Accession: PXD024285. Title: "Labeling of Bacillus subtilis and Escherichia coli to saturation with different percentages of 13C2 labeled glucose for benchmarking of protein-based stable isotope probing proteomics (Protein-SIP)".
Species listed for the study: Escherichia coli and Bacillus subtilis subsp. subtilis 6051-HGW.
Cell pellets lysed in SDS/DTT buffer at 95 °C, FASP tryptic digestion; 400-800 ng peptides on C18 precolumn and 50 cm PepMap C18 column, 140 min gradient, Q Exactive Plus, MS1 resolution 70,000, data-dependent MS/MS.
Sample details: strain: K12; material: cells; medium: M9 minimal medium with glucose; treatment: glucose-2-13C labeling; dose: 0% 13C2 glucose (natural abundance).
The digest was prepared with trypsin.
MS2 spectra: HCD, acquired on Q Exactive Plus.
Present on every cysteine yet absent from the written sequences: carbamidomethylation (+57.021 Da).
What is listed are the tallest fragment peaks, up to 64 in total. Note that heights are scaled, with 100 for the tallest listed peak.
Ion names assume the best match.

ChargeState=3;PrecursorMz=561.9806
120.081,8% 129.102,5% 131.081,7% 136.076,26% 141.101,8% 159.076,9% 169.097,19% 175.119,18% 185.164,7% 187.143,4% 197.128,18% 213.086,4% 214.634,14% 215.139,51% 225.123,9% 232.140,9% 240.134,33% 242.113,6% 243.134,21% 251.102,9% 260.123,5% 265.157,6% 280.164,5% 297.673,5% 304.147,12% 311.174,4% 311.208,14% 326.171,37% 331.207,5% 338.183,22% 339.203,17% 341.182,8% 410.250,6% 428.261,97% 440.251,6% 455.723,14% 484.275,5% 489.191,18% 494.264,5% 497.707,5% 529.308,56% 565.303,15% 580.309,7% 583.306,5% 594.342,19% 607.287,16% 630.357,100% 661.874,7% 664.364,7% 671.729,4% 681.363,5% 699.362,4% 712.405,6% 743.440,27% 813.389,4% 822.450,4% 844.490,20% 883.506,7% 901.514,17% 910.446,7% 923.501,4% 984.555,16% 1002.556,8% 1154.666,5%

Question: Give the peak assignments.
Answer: 175.119 [y1], 232.140 [y2], 331.207 [y3], 428.261 [y4], 214.634 [y4²⁺], 529.308 [y5], 265.157 [y5²⁺], 630.357 [y6], 743.440 [y7], 844.490 [y8], 901.514 [y9], 1002.556 [y10], 243.134 [b2], 583.306 [b6], 410.250 [y4-H2O], 883.506 [y9-H2O], 984.555 [y10-H2O], 661.874 [y14-H2O²⁺], 712.405 [y15-H2O²⁺], 225.123 [b2-H2O], 326.171 [b3-H2O], 494.264 [b5-H2O], 565.303 [b6-H2O], 664.364 [b7-H2O], 215.139 [a2], 131.081 [internal-TG-CO], 141.101 [internal-PA-CO], 159.076 [internal-TG], 169.097 [internal-PA], 197.128 [internal-PV], 240.134 [internal-PAA], 242.113 [internal-TGT-H2O], 260.123 [internal-TGT], 339.203 [internal-PAAV], 341.182 [internal-TPAA], 440.251 [internal-PAAVT]

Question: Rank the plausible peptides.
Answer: ELTPAAVTGTLTTPVGR
Posterior probability: 0.99